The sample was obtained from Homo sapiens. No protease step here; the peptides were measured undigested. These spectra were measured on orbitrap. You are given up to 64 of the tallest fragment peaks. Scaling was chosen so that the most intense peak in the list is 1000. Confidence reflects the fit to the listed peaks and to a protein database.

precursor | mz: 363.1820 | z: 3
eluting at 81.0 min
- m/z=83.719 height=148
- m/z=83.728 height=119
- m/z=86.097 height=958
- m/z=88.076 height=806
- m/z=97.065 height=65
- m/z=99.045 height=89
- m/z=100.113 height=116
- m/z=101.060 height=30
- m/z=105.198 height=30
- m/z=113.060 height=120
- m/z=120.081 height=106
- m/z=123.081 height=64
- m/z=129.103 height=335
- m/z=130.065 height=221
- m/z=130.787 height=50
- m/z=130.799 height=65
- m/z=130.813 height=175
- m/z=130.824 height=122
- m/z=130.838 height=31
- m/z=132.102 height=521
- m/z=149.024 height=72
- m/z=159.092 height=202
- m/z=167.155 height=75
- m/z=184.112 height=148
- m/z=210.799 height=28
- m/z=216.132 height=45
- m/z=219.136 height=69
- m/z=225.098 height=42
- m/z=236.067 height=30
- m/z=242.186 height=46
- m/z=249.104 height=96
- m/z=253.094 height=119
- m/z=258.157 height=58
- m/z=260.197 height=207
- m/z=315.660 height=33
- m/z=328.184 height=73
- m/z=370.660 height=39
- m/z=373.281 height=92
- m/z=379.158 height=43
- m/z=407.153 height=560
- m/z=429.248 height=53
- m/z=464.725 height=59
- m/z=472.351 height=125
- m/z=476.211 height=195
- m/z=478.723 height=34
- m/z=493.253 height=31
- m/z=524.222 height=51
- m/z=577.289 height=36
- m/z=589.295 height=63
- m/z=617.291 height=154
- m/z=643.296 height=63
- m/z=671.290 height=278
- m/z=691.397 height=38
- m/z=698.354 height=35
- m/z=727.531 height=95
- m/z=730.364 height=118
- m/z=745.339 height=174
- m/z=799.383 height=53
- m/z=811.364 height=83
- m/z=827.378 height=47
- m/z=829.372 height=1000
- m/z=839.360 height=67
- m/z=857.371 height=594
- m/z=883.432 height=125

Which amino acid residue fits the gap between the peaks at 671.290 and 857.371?
Gap: 186.081 | Match: tryptophan (W) | Residue mass: 186.079

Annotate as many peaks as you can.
{"y1": 132.102, "b2": 253.094, "b4": 524.222, "b5": 671.290, "b6": 857.371, "b7^2": 478.723, "b6-H2O": 839.360, "a2": 225.098, "a5": 643.296, "a6": 829.372, "immonium L/I": 86.097, "immonium F": 120.081, "immonium W": 159.092}

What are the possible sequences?
DHDRFWVL
How sure: very strong
Not ruled out: none

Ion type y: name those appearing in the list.
y1.

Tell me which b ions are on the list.
b2, b4, b5, b6 and b7.

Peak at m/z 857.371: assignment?
mz=857.371; ion=b6; description=the first 6 residues (DHDRFW), charge 1+